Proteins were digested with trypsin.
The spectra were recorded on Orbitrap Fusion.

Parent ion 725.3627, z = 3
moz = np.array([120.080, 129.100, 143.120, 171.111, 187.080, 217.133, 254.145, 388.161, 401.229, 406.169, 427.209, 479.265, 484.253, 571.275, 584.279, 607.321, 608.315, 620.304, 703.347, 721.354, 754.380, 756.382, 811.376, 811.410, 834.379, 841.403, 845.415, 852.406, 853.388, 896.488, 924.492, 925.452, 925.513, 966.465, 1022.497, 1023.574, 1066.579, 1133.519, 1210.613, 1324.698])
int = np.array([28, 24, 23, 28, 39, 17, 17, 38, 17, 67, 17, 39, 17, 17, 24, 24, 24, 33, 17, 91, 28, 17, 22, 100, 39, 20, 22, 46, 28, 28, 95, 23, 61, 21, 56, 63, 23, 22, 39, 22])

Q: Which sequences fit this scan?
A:
1. VIHEQFGIVEGLMTTIHSY (prob. 0.99)

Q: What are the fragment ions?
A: 120.080 is imm F; 388.161 is y3-H2O; 406.169 is y3; 479.265 is b4; 607.321 is b5; 620.304 is y5; 703.347 is y6-H2O; 721.354 is y6; 754.380 is b6; 811.410 is b7; 834.379 is y7-H2O; 852.406 is y7; 924.492 is b8; 1022.497 is y9; 1023.574 is b9; 1133.519 is y10-H2O

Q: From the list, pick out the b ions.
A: b4, b5, b6, b7, b8 and b9.